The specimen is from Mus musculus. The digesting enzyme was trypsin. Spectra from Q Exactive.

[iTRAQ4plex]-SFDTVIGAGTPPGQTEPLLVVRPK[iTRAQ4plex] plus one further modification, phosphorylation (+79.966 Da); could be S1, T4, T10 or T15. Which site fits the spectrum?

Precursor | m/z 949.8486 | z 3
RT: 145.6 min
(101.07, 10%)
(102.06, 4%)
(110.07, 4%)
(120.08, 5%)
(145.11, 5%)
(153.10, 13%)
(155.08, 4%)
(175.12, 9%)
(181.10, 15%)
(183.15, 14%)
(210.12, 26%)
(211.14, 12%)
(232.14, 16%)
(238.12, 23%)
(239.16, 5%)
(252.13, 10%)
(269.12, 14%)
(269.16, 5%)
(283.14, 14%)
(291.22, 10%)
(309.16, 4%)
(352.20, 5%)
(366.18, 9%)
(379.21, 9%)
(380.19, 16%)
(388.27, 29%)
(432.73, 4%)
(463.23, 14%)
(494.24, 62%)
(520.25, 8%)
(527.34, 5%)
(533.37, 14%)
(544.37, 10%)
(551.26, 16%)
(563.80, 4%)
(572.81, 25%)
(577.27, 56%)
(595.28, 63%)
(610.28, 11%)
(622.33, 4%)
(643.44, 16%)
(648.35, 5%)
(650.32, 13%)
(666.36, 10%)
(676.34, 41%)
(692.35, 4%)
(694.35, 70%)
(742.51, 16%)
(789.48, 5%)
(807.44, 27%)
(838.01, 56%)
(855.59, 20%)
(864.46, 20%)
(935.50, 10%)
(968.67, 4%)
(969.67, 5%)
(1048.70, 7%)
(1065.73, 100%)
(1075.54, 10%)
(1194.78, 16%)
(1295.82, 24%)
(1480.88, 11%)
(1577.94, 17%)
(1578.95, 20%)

When tested against y14²⁺ at 838.01, y10 at 1295.82 and y13 at 1577.94, the placement at T10 holds and the placement at T15 does not. Agreement with b4 at 595.28, b5 at 694.35 and b6 at 807.44 is found for T10 but not for T4. Take b3 at 494.24, b4 at 595.28 and b5 at 694.35: this evidence fits T10 and not S1. The location is T10: [iTRAQ4plex]-SFDTVIGAGT[Phospho]PPGQTEPLLVVRPK[iTRAQ4plex].

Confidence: 99%
Labelled peaks: 101.07 -> imm Q; 102.06 -> imm E; 120.08 -> imm F; 145.11 -> tag ion; 155.08 -> int(PG); 183.15 -> int(PL-CO); 211.14 -> int(PL); 232.14 -> b1; 252.13 -> int(PPG); 283.14 -> int(PGQ); 291.22 -> y1; 379.21 -> b2; 380.19 -> int(PPGQ); 388.27 -> y2; 494.24 -> b3; 527.34 -> y3-NH3; 533.37 -> y8²⁺; 544.37 -> y3; 577.27 -> b4-H2O; 595.28 -> b4; 610.28 -> int(PPGQTE); 643.44 -> y4; 666.36 -> a5; 676.34 -> b5-H2O; 694.35 -> b5; 742.51 -> y5; 789.48 -> y13²⁺; 807.44 -> b6; 838.01 -> y14²⁺; 855.59 -> y6; 864.46 -> b7; 935.50 -> b8; 968.67 -> y7; 969.67 -> y7 iso1; 1048.70 -> y8-NH3; 1065.73 -> y8; 1075.54 -> b10-H3PO4; 1194.78 -> y9; 1295.82 -> y10; 1480.88 -> y12; 1577.94 -> y13; 1578.95 -> y13 iso1